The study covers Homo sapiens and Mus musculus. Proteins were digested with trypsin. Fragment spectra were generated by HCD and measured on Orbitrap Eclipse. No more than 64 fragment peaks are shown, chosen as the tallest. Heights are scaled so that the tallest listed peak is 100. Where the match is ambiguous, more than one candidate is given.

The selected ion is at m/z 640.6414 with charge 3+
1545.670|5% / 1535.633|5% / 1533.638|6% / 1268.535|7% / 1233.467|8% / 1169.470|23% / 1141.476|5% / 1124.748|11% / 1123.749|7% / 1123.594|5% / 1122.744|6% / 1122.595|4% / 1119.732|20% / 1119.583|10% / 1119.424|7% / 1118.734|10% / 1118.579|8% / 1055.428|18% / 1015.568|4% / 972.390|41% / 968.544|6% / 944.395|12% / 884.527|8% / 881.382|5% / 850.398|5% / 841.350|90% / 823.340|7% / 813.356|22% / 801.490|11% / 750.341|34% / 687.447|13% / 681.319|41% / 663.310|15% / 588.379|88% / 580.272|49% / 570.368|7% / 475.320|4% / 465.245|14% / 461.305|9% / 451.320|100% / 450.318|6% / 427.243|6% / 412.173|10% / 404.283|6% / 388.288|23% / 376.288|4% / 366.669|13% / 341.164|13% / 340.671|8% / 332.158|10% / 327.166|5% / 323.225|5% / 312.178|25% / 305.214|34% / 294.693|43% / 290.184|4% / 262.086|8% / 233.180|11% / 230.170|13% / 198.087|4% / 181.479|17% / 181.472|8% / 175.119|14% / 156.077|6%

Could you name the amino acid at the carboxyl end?
Lysine [K].

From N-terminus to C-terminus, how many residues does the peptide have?
10 residues long.

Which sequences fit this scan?
1) [TMTpro]-C[Carbamidomethyl]DTC[Carbamidomethyl]MM[Oxidation]NVHK[TMTpro]: good, 95%

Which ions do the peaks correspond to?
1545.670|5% ? / 1535.633|5% ? / 1533.638|6% ? / 1268.535|7% b8-CH4SO / 1233.467|8% b7 / 1169.470|23% b7-CH4SO / 1141.476|5% ? / 1124.748|11% ? / 1123.749|7% ? / 1123.594|5% ? / 1122.744|6% ? / 1122.595|4% ? / 1119.732|20% ? / 1119.583|10% ? / 1119.424|7% b6 / 1118.734|10% ? / 1118.579|8% ? / 1055.428|18% b6-CH4SO / 1015.568|4% y6-CH4SO / 972.390|41% b5 / 968.544|6% ? / 944.395|12% a5 / 884.527|8% y5-CH4SO / 881.382|5% ? / 850.398|5% ? / 841.350|90% b4 / 823.340|7% b4-H2O / 813.356|22% a4 / 801.490|11% y4 / 750.341|34% ? / 687.447|13% y3 / 681.319|41% b3 / 663.310|15% b3-H2O / 588.379|88% y2 / 580.272|49% b2 / 570.368|7% y2-H2O / 475.320|4% ? / 465.245|14% b1 / 461.305|9% ? / 451.320|100% y1 / 450.318|6% ? / 427.243|6% ? / 412.173|10% ? / 404.283|6% ? / 388.288|23% ? / 376.288|4% ? / 366.669|13% ? / 341.164|13% ? / 340.671|8% ? / 332.158|10% ? / 327.166|5% ? / 323.225|5% ? / 312.178|25% ? / 305.214|34% intact tag / 294.693|43% y2 2+ / 290.184|4% ? / 262.086|8% int TC[Carbamidomethyl] / 233.180|11% ? / 230.170|13% ? / 198.087|4% ? / 181.479|17% ? / 181.472|8% ? / 175.119|14% ? / 156.077|6% ?

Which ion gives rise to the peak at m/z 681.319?
It is b3 at m/z 681.319: the first 3 residues (CDT), charge 1+.

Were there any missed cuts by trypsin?
None.